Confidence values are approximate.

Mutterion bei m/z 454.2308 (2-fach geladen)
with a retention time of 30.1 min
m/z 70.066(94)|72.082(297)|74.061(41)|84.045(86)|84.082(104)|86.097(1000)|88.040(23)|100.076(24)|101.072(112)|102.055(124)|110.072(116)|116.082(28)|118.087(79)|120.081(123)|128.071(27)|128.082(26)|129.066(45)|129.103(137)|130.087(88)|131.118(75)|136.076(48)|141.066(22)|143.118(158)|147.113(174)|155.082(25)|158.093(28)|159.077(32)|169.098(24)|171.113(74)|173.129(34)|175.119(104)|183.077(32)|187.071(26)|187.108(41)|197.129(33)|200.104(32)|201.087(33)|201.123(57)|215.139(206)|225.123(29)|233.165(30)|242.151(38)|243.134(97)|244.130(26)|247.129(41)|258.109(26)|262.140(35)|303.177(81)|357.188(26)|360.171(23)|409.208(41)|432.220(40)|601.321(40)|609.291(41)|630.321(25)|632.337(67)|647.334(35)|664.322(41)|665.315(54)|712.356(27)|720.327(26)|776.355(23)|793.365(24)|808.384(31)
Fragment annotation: 147.113 = y1, 262.140 = y2, 409.208 = y3, 609.291 = y5, 808.384 = y7, 171.113 = b2, 129.103 = y1-H2O, 130.087 = y1-NH3, 244.130 = y2-H2O, 720.327 = y6-NH3, 360.171 = y6-H2O++, 143.118 = a2, 72.082 = imm. V, 84.045 = imm. E-H2O, 84.082 = imm. K-NH3, 88.040 = imm. D, 101.072 = imm. Q, 102.055 = imm. E, 120.081 = imm. F
Ranking:
- VAQAEFDK [secure, 99%]
Mods: none
Formula: C40H62N10O14
Share of listed intensity explained: 36%
Cleavages seen: 6 of 7
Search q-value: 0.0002
Protein: SH3 domain-containing GRB2-like protein B1 (CELE_F35A5.8, Q20005)
Species: Caenorhabditis elegans
Precursor neutral mass: 906.447 Da
Order not shown by the fragments: A4-E5

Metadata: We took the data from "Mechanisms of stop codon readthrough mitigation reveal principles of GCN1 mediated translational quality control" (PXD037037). Species in the dataset: Caenorhabditis elegans and Homo sapiens. Proteolytic enzyme: trypsin. Instrument: Q Exactive HF, HCD.